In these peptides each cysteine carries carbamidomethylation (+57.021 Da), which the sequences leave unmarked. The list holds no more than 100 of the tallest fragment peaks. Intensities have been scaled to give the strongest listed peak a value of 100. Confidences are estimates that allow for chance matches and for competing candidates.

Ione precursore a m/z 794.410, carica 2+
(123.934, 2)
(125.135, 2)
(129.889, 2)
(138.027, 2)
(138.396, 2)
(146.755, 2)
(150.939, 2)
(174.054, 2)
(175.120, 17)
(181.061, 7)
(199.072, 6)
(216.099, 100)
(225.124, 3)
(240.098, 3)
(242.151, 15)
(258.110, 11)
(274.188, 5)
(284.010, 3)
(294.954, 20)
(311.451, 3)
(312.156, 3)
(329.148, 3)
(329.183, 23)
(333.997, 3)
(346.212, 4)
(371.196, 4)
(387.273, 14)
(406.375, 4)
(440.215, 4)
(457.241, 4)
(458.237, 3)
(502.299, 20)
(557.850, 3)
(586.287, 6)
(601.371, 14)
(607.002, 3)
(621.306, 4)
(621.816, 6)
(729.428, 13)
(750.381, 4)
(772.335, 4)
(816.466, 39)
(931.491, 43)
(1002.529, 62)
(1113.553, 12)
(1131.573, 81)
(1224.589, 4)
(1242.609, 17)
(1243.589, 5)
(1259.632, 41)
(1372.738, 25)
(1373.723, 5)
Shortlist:
- SQLQEADSQVDLVR, probability 0.99
Modifications: none | Bonds covered: 12 of 13 | Protein's organism: Homo sapiens
Matched peaks: 216.099: b2+; 1131.573: y10+; 1002.529: y9+; 931.491: y8+; 1259.632: y11+; 816.466: y7+; 329.183: b3+; 502.299: y4+; 175.120: y1+; 1242.609: y11-NH3+; 242.151: QL internal; 601.371: y5+; 387.273: y3+; 729.428: y6+; 1113.553: y10-H2O+; 258.110: QE internal; 199.072: b2-NH3+; 586.287: b5+; 274.188: y2+; 371.196: LQE internal; 457.241: b4+; 440.215: b4-NH3+; 621.306: y11-H2O++; 329.148: QEA internal; 312.156: b3-NH3+; 240.098: QE-H2O internal

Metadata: Sample organism: Homo sapiens. Frag. method: HCD.